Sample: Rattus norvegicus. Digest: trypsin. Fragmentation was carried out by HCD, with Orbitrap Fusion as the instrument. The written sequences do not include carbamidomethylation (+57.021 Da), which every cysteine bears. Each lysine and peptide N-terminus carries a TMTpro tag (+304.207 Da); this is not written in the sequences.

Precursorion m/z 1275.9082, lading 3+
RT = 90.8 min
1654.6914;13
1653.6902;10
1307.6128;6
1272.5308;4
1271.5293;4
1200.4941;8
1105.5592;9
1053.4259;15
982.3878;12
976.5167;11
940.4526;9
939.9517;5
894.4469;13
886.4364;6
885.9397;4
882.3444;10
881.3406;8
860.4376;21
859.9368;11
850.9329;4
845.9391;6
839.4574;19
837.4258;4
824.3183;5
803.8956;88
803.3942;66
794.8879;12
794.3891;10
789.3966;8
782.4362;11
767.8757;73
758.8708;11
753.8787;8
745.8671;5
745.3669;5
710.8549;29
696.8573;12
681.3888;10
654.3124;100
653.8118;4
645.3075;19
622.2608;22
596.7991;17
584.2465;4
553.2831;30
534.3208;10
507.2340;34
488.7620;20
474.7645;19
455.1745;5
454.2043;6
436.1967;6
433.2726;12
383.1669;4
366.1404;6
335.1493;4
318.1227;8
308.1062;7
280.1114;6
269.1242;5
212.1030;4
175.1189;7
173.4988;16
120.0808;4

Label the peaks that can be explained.
120.08 immonium F | 175.12 y1 | 212.10 PN internal | 269.12 PNG internal | 280.11 CF-CO internal | 308.11 CF internal | 318.12 y2-NH3 | 335.15 y2 | 383.17 PNGN internal | 433.27 b1 | 436.20 y3 | 454.20 PNGNA internal | 455.17 CFF internal | 488.76 b6²⁺ | 507.23 y4 | 534.32 b2 | 553.28 b7²⁺ | 596.80 b8²⁺ | 622.26 y5 | 645.31 b9-H2O²⁺ | 654.31 b9²⁺ | 681.39 b3 | 710.85 b10²⁺ | 758.87 b11-H2O²⁺ | 767.88 b11²⁺ | 782.44 b4 | 794.39 b12-H2O²⁺ | 794.89 b12-NH3²⁺ | 803.39 b12²⁺ | 803.90 b12²⁺ iso1 | 824.32 y7 | 839.46 b5 | 850.93 b13-H2O²⁺ | 859.94 b13²⁺ | 860.44 b13²⁺ iso1 | 881.34 y8 | 939.95 b14²⁺ | 940.45 b14²⁺ iso1 | 976.52 b6 | 982.39 y9 | 1053.43 y10 | 1105.56 b7 | 1200.49 y11 | 1271.53 y12 | 1272.53 y12 iso1 | 1307.61 b9 | 1653.69 y16 | 1654.69 y16 iso1

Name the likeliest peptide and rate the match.
QTFTGHESDINAICFFPNGNAFATGSDDATCR
Match probability: 0.99

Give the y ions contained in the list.
y1, y2, y3, y4, y5, y7, y8, y9, y10, y11, y12 and y16.

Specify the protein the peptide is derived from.
Guanine nucleotide-binding protein G(I)/G(S)/G(T) subunit beta-1 (Gnb1, P54311), residues 220 to 251; number of other genes with the same peptide: 1.